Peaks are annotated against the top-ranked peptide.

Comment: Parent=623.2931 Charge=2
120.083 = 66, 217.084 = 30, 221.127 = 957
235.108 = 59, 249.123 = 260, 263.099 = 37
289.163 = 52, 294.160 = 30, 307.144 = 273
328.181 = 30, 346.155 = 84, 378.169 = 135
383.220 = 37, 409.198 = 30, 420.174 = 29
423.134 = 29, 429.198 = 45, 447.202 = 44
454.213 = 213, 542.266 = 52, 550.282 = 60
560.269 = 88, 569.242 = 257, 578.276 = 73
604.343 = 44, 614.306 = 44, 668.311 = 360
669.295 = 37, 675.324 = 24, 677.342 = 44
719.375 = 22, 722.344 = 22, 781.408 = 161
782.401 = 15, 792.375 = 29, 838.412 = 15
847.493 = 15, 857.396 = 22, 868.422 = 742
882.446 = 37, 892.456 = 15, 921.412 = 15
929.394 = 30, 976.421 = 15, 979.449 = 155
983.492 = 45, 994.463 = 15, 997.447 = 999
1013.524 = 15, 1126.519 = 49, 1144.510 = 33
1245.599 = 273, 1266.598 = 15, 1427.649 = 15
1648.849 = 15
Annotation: y2 +C[+57.0215]K 307.144 | y3 +F 454.213 | y4 +D 569.242 | y5 +V 668.311 | y7 +SL 868.422 | y8 +E 997.447 | b2 +TF 249.123 | b3 +E 378.169 | b5 +SL 578.276 | b6 +V 677.342 | b7 +D 792.375 | y8-H2O 979.449 | y9-H2O 1126.519 | b5-H2O 560.269 | a2 221.127 | a5 550.282 | DFC[+57.0215] internal 423.134 | immonium F 120.083
Assignment: TFESLVDFC[+57.0215]K
Confidence: 99%
Elemental formula: C56H84N12O18S; Mass error: -2.5 ppm; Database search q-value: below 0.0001; Order not shown by the fragments: T1-F2, S4-L5, C9-K10

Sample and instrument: Taxon: Mus musculus. Conditions of this sample: material: kidney. Protein cleavage by trypsin. Data acquired on TripleTOF 5600.